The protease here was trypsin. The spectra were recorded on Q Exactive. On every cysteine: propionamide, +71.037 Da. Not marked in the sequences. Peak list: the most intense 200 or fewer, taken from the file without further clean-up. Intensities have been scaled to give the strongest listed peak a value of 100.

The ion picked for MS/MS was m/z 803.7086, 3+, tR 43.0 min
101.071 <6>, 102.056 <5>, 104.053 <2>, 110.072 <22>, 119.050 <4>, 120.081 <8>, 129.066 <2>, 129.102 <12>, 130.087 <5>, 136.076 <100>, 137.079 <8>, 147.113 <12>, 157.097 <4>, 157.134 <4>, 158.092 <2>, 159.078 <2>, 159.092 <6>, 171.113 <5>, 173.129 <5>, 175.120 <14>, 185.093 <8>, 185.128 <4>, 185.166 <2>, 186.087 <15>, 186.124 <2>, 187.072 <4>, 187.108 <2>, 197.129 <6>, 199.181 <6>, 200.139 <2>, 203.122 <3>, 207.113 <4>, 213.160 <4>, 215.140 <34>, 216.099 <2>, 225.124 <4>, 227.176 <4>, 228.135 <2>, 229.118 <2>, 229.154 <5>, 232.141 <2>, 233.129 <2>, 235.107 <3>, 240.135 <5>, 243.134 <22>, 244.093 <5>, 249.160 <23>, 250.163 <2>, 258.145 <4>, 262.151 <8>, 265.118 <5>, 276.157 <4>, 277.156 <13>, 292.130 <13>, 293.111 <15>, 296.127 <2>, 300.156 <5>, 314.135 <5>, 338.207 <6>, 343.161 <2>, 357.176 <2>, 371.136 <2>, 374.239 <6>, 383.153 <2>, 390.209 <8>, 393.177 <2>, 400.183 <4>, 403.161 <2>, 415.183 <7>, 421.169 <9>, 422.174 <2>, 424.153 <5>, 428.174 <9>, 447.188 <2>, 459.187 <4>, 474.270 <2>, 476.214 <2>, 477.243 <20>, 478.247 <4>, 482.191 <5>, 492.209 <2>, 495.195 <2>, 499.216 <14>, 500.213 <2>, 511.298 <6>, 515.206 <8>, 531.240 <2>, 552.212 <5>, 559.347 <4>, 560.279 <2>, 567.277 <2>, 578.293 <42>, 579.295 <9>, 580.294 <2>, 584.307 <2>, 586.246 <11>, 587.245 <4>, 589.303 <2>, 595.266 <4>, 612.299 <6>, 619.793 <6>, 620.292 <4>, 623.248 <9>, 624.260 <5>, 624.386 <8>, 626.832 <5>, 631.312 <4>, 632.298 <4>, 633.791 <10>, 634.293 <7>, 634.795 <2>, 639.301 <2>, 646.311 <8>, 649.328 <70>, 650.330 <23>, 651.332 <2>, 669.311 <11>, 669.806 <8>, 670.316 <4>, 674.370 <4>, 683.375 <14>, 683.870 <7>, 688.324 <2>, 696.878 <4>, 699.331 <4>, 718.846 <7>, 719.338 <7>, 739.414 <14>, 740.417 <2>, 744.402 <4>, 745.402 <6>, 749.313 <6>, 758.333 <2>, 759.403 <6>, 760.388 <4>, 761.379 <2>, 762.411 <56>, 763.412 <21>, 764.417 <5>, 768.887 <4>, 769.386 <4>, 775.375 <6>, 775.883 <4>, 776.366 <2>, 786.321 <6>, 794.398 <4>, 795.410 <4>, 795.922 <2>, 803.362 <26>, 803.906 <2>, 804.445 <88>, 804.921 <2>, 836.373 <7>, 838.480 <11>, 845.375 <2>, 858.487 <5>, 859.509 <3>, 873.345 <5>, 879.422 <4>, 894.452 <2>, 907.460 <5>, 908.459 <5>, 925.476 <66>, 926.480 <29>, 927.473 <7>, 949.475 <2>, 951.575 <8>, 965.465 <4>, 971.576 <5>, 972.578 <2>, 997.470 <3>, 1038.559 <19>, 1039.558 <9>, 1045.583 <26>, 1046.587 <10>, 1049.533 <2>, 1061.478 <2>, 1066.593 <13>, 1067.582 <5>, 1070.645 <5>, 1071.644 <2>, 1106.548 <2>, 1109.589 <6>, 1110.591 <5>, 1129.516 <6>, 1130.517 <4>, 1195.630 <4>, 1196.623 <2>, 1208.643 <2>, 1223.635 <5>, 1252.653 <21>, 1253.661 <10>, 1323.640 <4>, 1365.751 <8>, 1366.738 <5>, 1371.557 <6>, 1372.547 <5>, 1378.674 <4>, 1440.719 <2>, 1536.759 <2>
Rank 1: GAYEMAYSPSENALYLATSQSR
P(correct): 99%
Lower-ranked matches: nothing close
Chemical formula: C104H157N27O37S
Theoretical neutral mass: 2408.0954 Da
Precursor mass error: +3.5 ppm
Explained peaks: 175.120 (y1), 262.151 (y2), 390.209 (y3), 477.243 (y4), 578.293 (y5), 649.328 (y6), 762.411 (y7), 925.476 (y8), 1038.559 (y9), 1109.589 (y10), 1223.635 (y11), 1536.759 (y14), 768.887 (y14 2+), 129.066 (b2), 292.130 (b3), 421.169 (b4), 552.212 (b5), 623.248 (b6), 786.321 (b7), 873.345 (b8), 1371.557 (b13), 158.092 (y1-NH3), 560.279 (y5-H2O), 631.312 (y6-H2O), 632.298 (y6-NH3), 744.402 (y7-H2O), 907.460 (y8-H2O), 908.459 (y8-NH3), 403.161 (b4-H2O), 101.071 (a2), 393.177 (a4), 157.097 (SP-CO internal), 157.134 (AL-CO internal), 185.093 (SP internal), 185.128 (AL internal), 186.087 (NA internal), 207.113 (AY-CO internal), 216.099 (SQ internal), 235.107 (AY internal), 244.093 (EN internal), 265.118 (YE-CO internal), 293.111 (YE internal), 314.135 (PSE internal), 424.153 (YEM internal), 495.195 (AYEM internal), 499.216 (PSENA internal), 612.299 (PSENAL internal), 102.056 (immonium E), 104.053 (immonium M), 136.076 (immonium Y), 137.079 (immonium Y isotope), 422.174 (b4 isotope), 478.247 (y4 isotope), 579.295 (y5 isotope), 580.294 (y5 2nd isotope), 650.330 (y6 isotope), 651.332 (y6 2nd isotope), 763.412 (y7 isotope), 764.417 (y7 2nd isotope), 769.386 (y14 2+ isotope), 926.480 (y8 isotope), 1039.558 (y9 isotope), 1110.591 (y10 isotope)
Probable co-eluting peptide: IYTGHDVLDDHAVIIADGLIEK (3+), giving 147.113 (y1), 276.157 (y2), 277.156 (b2), 559.347 (y5), 674.370 (y6), 971.576 (y9), 1070.645 (y10), 1129.516 (b10)